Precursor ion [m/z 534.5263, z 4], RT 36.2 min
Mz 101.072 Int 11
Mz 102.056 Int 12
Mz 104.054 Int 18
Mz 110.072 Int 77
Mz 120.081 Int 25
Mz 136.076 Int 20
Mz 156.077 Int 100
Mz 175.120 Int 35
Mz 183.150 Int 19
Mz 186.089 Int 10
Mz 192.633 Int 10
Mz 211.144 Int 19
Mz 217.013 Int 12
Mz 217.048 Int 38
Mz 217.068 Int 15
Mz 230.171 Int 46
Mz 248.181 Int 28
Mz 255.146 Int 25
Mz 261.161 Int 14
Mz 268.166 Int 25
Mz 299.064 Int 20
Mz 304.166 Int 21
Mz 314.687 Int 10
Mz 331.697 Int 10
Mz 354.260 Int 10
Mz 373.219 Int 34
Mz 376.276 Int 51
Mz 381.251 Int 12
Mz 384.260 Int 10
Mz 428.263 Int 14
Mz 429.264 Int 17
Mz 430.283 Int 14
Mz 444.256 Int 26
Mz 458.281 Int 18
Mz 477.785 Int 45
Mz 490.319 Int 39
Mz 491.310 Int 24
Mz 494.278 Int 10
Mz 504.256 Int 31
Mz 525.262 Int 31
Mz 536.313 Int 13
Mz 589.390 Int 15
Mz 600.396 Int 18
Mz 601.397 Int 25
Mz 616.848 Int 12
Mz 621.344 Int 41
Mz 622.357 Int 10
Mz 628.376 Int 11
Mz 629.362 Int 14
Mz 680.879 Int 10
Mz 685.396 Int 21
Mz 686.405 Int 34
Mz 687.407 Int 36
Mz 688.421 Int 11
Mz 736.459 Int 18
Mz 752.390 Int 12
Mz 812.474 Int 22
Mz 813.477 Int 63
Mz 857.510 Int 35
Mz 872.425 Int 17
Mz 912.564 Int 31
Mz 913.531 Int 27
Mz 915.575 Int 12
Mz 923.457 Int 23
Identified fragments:
y1 +R: 175.120
y3 +PT: 373.219
y4 +A: 444.256
y9: 872.425
b2 +(tmt)-EV: 458.281
b3 +Y: 621.344
b4 +M: 752.390
b6 +GN: 923.457
a2: 430.283
Imm-Q: 101.072
Imm-E: 102.056
Imm-M: 104.054
Imm-Y: 136.076
intact tag: 230.171
Leading candidate: (tmt)-EVYMGNVIQGGEGQAPTR
How sure: 90%
Calculated mass: 2134.0680 Da; Backbone bonds with an ion: 8 of 17; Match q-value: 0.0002; Measured neutral mass: 2134.076 Da

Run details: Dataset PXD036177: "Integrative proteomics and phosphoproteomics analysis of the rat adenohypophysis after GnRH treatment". Biological source: Rattus norvegicus. Sample conditions: material: adenohypophysis; multiplexed conditions: negative control and GnRH (gonadorelin) treated. The digestion used trypsin. Peptides were fragmented with HCD and the spectra were recorded on Q Exactive HF.